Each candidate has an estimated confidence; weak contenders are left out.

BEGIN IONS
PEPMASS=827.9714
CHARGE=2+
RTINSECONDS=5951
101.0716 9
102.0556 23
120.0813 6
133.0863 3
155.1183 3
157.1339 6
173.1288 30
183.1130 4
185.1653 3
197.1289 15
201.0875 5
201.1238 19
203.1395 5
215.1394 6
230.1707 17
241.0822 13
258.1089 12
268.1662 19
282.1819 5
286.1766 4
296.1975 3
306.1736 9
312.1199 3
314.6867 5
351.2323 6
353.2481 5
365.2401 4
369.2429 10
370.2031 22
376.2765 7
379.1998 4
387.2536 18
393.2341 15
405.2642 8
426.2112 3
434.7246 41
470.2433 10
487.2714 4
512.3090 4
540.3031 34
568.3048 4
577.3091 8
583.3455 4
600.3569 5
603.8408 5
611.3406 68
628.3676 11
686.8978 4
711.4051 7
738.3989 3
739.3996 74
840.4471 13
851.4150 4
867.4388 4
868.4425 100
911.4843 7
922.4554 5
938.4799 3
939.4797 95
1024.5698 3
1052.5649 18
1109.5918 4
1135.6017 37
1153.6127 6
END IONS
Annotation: y2 +LA (203.14), b1 +[TMT6plex]-Y (393.23), b2 +F (540.30), b3 +A (611.34), b4 +Q (739.40), b5 +E (868.44), b6 +A (939.48), b7 +L (1052.56), b8 +T (1153.61), b5-NH3 (851.42), b6-NH3 (922.46), b8-H2O (1135.60), a1 (365.24), a2 (512.31), a3 (583.35), a4 (711.41), a5 (840.45), a6 (911.48), a7 (1024.57), TV-CO internal (173.13), TV-H2O internal (183.11), LT-H2O internal (197.13), EA internal (201.09), TV internal (201.12), LT internal (215.14), QE internal (258.11), ALT-H2O internal (268.17), ALT internal (286.18), immonium Q (101.07), immonium E (102.06), immonium F (120.08), cleaved tag (230.17)
Best hit: [TMT6plex]-YFAQEALTVLSLA
P(correct): 99%
Mods: a TMT 6/10/11-plex tag on the N-terminus
Error: +6.1 ppm
Bonds covered: 9 of 12
Protein match: Serine/threonine-protein phosphatase 2A 65 kDa regulatory subunit A alpha isoform (Ppp2r1a, Q76MZ3)

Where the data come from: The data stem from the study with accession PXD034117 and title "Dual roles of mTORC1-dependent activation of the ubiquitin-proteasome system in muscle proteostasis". The analysed material came from Mus musculus. The sample: material: skeletal muscle. Digest: trypsin. Spectra from Q Exactive HF.